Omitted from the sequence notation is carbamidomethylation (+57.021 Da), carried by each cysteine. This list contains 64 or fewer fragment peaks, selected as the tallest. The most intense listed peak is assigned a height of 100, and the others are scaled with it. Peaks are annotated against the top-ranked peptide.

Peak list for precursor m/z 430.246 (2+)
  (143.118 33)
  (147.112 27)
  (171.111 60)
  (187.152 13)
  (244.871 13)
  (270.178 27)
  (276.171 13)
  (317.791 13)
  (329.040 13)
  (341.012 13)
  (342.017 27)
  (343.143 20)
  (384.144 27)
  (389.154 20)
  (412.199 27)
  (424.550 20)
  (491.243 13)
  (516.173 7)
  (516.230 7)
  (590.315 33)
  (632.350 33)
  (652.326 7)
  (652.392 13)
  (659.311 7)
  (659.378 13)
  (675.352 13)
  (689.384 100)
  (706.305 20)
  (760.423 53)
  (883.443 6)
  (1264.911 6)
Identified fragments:
y1 +K 147.112
y4 +QES 491.243
y5 +V 590.315
y6 +V 689.384
y7 +A 760.423
b2 +VA 171.111
b3 +V 270.178
a2 143.118
ID: VAVVQESK (0.99)
Modifications: none | Chemical formula: C37H66N10O13 | Matched intensity: 50% | Cleavages seen: 5 of 7 | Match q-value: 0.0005 | From protein: Aldose 1-epimerase (CEY00_Acc21949, A0A2R6PS00) | Location: 274-281 | Measured neutral mass: 858.477 Da | Order not fixed by the main ion series: Q5-S7

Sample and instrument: Source organism: Actinidia chinensis. Digestion of the proteins employed trypsin. Data acquired on TripleTOF 6600.